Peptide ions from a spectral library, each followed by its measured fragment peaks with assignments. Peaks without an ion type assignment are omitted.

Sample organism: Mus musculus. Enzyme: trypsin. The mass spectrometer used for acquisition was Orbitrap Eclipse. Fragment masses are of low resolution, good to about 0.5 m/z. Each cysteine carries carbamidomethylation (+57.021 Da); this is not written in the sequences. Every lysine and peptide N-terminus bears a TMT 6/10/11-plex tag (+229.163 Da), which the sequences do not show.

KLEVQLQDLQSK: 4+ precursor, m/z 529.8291
350.8 | 5 "b2^2" / 376.3 | 21 "y1" / 415.6 | 45 "b3^2" / 463.4 | 59 "y2" / 465.0 | 68 "b4^2" / 574.3 | 16 "y3-NH3"
585.2 | 24 "b6^2" / 591.4 | 35 "y3" / 592.6 | 7 "y3 iso1" / 649.6 | 13 "b7^2" / 704.4 | 3 "y4" / 707.1 | 100 "b8^2"
819.5 | 6 "y5" / 829.5 | 4 "b3" / 928.6 | 4 "b4" / 1056.7 | 3 "b5"
How sure: 0.99

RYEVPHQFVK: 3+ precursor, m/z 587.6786
339.9 | 77 "b3^2" / 376.3 | 89 "y1" / 377.3 | 21 "y1 iso1" / 389.3 | 27 "b4^2" / 438.1 | 100 "b5^2" / 475.4 | 66 "y2"
476.4 | 17 "y2 iso1" / 493.1 | 53 "y6^2" / 506.7 | 85 "b6^2" / 570.7 | 63 "b7^2" / 622.5 | 89 "y3" / 623.5 | 36 "y3 iso1"
661.3 | 27 "b3-NH3" / 678.4 | 45 "b3" / 750.5 | 55 "y4" / 751.5 | 28 "y4 iso1" / 777.4 | 34 "b4"
How sure: 0.99

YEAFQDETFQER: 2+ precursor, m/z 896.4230
304.1 | 13 "y2" / 365.2 | 53 "a1" / 393.3 | 65 "b1" / 432.3 | 14 "y3" / 494.3 | 45 "a2" / 522.3 | 100 "b2"
523.2 | 18 "b2 iso1" / 565.3 | 22 "a3" / 579.2 | 16 "y4" / 593.3 | 96 "b3" / 594.3 | 12 "b3 iso1" / 680.4 | 38 "y5"
712.3 | 14 "a4" / 740.4 | 54 "b4" / 791.4 | 15 "y6-H2O" / 809.4 | 76 "y6" / 868.4 | 22 "b5" / 966.4 | 12 "b6-NH3"
983.6 | 67 "b6" / 1112.6 | 22 "b7" / 1270.5 | 23 "y10" / 1399.6 | 15 "y11"
How sure: 0.99

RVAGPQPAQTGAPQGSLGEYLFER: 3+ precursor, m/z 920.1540
226.1 | 49 "y3^2" / 355.7 | 23 "b5^2" / 364.4 | 27 "y5^2" / 386.2 | 24 "b1" / 420.0 | 100 "b6^2" / 468.4 | 68 "b7^2"
485.5 | 26 "b2" / 503.8 | 27 "b8^2" / 539.3 | 36 "b3-NH3" / 567.9 | 32 "b9^2" / 596.4 | 57 "b4-NH3" / 618.3 | 20 "b10^2"
682.6 | 19 "b12^2" / 727.4 | 37 "y5" / 728.5 | 23 "y5 iso1" / 821.5 | 31 "b6-NH3" / 822.4 | 20 "b6-NH3 iso1" / 838.5 | 45 "b6"
913.5 | 38 "y7" / 1170.6 | 38 "y10" / 1171.6 | 26 "y10 iso1" / 1281.5 | 24 "y11-NH3" / 1395.7 | 38 "y12" / 1396.7 | 36 "y12 iso1"
How sure: 0.99

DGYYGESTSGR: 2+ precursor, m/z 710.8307
215.1 | 18 "y2-NH3" / 302.0 | 22 "y3-NH3" / 319.2 | 12 "y3" / 345.2 | 50 "b1" / 374.1 | 17 "a2" / 402.2 | 23 "b2"
507.4 | 51 "y5" / 537.1 | 27 "a3" / 565.1 | 54 "b3" / 636.2 | 23 "y6" / 702.3 | 100 "precursor-H2O^2" / 728.5 | 56 "b4"
785.2 | 19 "b5" / 786.1 | 12 "b5 iso1" / 856.2 | 40 "y8" / 914.4 | 51 "b6" / 1001.6 | 29 "b7" / 1019.4 | 11 "y9"
1076.4 | 82 "y10" / 1102.5 | 21 "b8" / 1246.6 | 14 "b10"
How sure: 0.99